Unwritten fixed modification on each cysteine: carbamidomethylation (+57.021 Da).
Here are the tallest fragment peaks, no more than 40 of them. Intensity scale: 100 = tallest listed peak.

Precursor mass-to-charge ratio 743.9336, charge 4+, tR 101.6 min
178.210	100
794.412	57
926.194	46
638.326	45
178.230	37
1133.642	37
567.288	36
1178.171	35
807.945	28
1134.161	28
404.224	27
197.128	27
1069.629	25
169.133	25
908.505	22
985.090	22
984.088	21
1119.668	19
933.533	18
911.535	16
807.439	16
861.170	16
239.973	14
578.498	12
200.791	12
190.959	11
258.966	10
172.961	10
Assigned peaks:
169.133	a2
197.128	b2
404.224	y4
567.288	y5
638.326	y6
794.412	y8
926.194	y26 3+
933.533	b27 3+
1133.642	y21 2+
Peptide: VPPVQVSPLIKLGRYSALFLGVAYGATR
Confidence: 90%
Explained intensity: 41%
Backbone bonds with an ion: 7 of 27
Protein match: ATP synthase F(0) complex subunit e, mitochondrial (ATP5ME, P56385)
Residues: 2-29

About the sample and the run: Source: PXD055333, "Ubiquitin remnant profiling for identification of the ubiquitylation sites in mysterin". The sample was sourced from Homo sapiens. The sample: strain: HEK293T; material: cells; genotype: mysterin RING finger mutant (H4014N) overexpression; extract: K-ε-GG ubiquitin remnant peptide enrichment. The protein sample was treated with trypsin for digestion. Acquisition details: instrument Orbitrap Fusion Lumos, fragmentation HCD.